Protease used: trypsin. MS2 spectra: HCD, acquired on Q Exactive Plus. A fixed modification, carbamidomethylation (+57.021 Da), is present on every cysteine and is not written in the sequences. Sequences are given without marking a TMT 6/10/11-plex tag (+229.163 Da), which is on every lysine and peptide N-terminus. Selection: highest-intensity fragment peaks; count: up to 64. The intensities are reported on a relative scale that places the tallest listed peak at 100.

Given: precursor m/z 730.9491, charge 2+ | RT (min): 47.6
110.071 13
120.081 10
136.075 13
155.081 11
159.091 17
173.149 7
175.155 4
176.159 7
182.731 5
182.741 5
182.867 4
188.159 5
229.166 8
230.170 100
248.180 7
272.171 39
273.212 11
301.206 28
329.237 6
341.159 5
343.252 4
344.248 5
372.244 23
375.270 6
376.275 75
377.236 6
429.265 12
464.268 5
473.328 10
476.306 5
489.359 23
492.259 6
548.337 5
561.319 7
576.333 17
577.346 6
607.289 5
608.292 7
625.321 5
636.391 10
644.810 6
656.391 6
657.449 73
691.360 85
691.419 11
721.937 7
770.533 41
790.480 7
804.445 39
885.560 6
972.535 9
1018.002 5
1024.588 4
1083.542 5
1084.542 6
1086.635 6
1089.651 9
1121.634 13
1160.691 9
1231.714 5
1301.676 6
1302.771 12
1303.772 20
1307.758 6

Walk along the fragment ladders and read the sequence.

The precursor has m/z 730.9491 and charge 2+, which gives a neutral mass of 1459.884 Da.

From a start of water plus a proton (19.018), the y ions read from the C-terminal end:
y1 376.275: +357.257 = K(+229.16)
y2 489.359: +113.084 = L/I
y4 657.449: +168.090 = perhaps A + P (order unknown)
y5 770.533: +113.084 = L/I
y6 885.560: +115.027 = D
y8 1089.651: +204.091 = perhaps F + G (order unknown)
y9 1160.691: +71.040 = A
What is left from the last y ion to MH+: 300.20 = A with the terminal +229.16

b ladder (N-terminus first), start = proton (1.007):
b1 301.206: +300.199 = A with the terminal +229.16
b2 372.244: +71.038 = A
b3 429.265: +57.021 = G
b4 576.333: +147.068 = F
b5 691.360: +115.027 = D
b6 804.445: +113.085 = L/I
b8 972.535: +168.090 = perhaps A + P (order unknown)
Subtracting water and the last b ion from MH+: 470.35 = perhaps K(+229.16) + L/I (order unknown)

Partial sequence: AAGFDL[168.090]LK. Read L as L or I.

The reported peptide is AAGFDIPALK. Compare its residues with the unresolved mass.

PA weighs 168.090, for the gap of 168.090.
Calculated mass 1459.880 Da; observed 1459.884 Da.

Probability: 99%
Labelled peaks: y1 376.275, y2 489.359, y4 657.449, y5 770.533, y6 885.560, y8 1089.651, y9 1160.691, b1 301.206, b2 372.244, b3 429.265, b4 576.333, b5 691.360, b6 804.445, b8 972.535, a1 273.212, a2 344.248, a4 548.337, precursor-H2O++ 721.937, imm F 120.081, tag ion 230.170